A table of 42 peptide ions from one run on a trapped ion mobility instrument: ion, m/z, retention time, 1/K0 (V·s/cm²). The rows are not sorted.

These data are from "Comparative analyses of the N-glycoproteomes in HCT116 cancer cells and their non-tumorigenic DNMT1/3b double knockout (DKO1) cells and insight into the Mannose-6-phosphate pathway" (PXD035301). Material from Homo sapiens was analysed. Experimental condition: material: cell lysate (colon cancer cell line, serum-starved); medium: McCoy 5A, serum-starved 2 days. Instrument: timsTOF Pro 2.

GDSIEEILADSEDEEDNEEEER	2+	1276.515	38.5	1.234
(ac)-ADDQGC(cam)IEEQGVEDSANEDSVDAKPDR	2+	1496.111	25.0	1.359
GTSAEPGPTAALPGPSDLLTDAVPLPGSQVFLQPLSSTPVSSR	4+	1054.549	51.5	1.027
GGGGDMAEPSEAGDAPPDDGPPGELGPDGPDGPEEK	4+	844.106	28.9	1.056
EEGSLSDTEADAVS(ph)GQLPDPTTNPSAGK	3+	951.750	35.4	0.983
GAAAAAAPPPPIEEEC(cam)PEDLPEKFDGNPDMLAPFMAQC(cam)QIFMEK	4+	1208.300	49.6	1.195
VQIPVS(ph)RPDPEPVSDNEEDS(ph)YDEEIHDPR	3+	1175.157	31.8	1.066
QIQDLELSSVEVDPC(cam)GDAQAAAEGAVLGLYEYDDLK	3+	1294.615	50.4	1.185
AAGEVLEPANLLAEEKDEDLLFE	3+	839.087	49.4	0.947
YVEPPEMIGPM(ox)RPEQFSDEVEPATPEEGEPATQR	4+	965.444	34.7	1.071
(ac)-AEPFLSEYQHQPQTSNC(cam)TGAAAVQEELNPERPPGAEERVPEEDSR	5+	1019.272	36.5	1.096
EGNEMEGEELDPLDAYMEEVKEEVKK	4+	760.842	43.7	0.925
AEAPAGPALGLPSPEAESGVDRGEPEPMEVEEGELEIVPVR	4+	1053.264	46.1	1.191
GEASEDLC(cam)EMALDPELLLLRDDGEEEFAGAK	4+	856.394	49.8	1.031
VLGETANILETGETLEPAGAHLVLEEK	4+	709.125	43.4	0.935
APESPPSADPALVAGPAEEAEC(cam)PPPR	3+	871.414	30.9	1.099
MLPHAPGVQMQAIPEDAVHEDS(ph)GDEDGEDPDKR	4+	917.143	30.2	1.034
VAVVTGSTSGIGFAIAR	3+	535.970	35.5	0.848
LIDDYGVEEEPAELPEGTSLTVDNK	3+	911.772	38.9	1.100
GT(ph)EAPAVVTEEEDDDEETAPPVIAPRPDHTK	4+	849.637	29.8	0.972
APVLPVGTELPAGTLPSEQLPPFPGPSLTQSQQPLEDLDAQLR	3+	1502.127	50.6	1.242
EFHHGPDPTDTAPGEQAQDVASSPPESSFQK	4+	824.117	23.6	0.836
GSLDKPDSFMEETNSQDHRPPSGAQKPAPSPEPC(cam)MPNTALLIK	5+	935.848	32.0	1.114
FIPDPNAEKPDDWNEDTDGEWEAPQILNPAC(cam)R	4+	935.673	42.2	1.055
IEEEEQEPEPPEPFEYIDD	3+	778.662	43.8	0.902
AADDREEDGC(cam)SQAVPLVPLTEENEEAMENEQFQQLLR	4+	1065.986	47.9	0.977
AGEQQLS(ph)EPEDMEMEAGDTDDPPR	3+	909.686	31.8	1.052
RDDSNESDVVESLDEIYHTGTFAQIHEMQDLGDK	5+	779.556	44.5	0.964
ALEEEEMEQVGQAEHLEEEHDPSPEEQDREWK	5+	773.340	30.3	0.990
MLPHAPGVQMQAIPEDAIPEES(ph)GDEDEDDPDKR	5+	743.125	36.0	0.965
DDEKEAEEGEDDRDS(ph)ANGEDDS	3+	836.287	11.1	0.842
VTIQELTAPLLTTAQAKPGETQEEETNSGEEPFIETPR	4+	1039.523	46.5	1.059
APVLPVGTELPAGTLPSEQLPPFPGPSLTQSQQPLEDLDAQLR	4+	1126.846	50.6	1.206
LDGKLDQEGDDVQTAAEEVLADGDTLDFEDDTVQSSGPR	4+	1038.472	47.7	1.085
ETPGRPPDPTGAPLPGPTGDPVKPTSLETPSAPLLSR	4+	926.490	36.9	1.078
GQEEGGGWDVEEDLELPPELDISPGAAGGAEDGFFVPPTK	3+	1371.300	50.7	1.198
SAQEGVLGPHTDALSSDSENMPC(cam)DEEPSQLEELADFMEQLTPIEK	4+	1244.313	51.3	1.041
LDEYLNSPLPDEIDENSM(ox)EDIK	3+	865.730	38.7	0.968
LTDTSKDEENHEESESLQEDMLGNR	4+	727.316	21.8	0.831
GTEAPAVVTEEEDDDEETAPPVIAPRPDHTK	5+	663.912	28.0	0.859
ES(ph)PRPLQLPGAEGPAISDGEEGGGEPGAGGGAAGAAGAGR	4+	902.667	33.0	1.077
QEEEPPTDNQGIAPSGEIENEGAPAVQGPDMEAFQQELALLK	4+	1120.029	49.8	1.154